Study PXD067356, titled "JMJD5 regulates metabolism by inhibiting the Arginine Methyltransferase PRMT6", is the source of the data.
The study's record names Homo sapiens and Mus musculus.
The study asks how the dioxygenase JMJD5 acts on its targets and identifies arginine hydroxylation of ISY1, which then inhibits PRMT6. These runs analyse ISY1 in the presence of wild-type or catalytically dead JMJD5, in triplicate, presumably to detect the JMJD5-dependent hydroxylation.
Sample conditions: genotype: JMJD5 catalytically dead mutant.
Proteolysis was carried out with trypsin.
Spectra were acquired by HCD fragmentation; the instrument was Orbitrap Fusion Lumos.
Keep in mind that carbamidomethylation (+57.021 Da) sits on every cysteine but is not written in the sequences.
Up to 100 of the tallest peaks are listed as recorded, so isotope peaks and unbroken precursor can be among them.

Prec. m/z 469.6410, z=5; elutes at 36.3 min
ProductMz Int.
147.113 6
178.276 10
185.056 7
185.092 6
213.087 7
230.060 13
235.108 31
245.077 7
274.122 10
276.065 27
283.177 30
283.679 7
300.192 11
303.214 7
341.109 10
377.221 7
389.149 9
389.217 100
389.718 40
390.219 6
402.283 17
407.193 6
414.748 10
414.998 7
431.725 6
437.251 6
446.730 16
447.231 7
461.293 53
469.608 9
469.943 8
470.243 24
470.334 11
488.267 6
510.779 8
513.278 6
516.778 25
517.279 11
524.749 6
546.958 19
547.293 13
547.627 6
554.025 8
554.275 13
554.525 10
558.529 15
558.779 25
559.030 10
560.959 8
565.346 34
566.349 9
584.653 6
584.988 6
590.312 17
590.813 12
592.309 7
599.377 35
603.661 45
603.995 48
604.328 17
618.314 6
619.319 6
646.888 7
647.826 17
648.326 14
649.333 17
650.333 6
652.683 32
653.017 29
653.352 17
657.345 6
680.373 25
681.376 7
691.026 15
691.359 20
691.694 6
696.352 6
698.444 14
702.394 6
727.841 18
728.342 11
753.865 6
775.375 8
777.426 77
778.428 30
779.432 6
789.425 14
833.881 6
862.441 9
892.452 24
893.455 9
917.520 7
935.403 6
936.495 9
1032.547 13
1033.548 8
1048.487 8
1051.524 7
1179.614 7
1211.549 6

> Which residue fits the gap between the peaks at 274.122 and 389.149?
It works out to 115.027, which fits aspartate (D) (residue mass 115.027).

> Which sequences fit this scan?
ICDFGLARDIYKDPDYVRK
Conf.: 99%
Other contenders: none in contention

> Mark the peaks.
y1 at 147.113; internal-DP-CO at 185.092; internal-DP at 213.087; b2 at 274.122; internal-CD at 276.065; y4²⁺ at 283.177; y4²⁺+i at 283.679; y2 at 303.214; b3 at 389.149; y6²⁺ at 389.217; y6²⁺+i at 389.718; y6²⁺+2i at 390.219; y3 at 402.283; internal-YKD at 407.193; y7²⁺ at 446.730; y7²⁺+i at 447.231; y8²⁺ at 510.779; b9²⁺ at 524.749; y13³⁺ at 546.958; y13³⁺+i at 547.293; y13³⁺+2i at 547.627; y4 at 565.346; y4+i at 566.349; y14³⁺ at 584.653; y14³⁺+i at 584.988; y9²⁺ at 592.309; y15³⁺ at 603.661; y15³⁺+i at 603.995; y15³⁺+2i at 604.328; y16³⁺ at 652.683; y16³⁺+i at 653.017; y16³⁺+2i at 653.352; y5 at 680.373; y5+i at 681.376; y17³⁺ at 691.026; y17³⁺+i at 691.359; y17³⁺+2i at 691.694; b13-H2O²⁺ at 775.375; y6 at 777.426; y6+i at 778.428; y6+2i at 779.432; y7 at 892.452; y7+i at 893.455; b9 at 1048.487